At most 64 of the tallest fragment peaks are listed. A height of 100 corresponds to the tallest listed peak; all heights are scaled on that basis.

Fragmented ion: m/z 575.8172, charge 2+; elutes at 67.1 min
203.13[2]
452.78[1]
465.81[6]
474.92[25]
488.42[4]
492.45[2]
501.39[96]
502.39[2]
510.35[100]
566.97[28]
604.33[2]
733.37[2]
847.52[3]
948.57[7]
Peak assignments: 203.13 [y2 +AL] | 604.33 [b3 +(tmtpro)-AEV] | 733.37 [b4 +E] | 847.52 [b5 +N] | 948.57 [b6 +T] | 474.92 [b6^2] | 566.97 [parent-H2O^2]
Leading candidate: (tmtpro)-AEVENTAL, probability 90%
Modified residues: a TMTpro tag on the N-terminus
Elemental formula: C43[13C]7H84N10[15N]2O18
Calculated monoisotopic mass: 1149.6202 Da
Precursor error: -0.3 ppm
Share of listed intensity explained: 24%
Bonds covered: 4 of 7
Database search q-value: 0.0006
Protein: Retinaldehyde-binding protein 1 (Rlbp1, Q9Z275)
Residues: 310-317
Order taken from the database: A1-V3, A7-L8

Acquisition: Biological source: Mus musculus. Conditions of this sample: material: retina; mixed conditions: nine mouse strains at 4, 12 and 18 months, both sexes, plus pooled carrier channel. For digestion, trypsin was used. Instrument: Orbitrap Eclipse (fragmentation by CID). Low-resolution MS/MS; allow 0.5 m/z on fragment masses.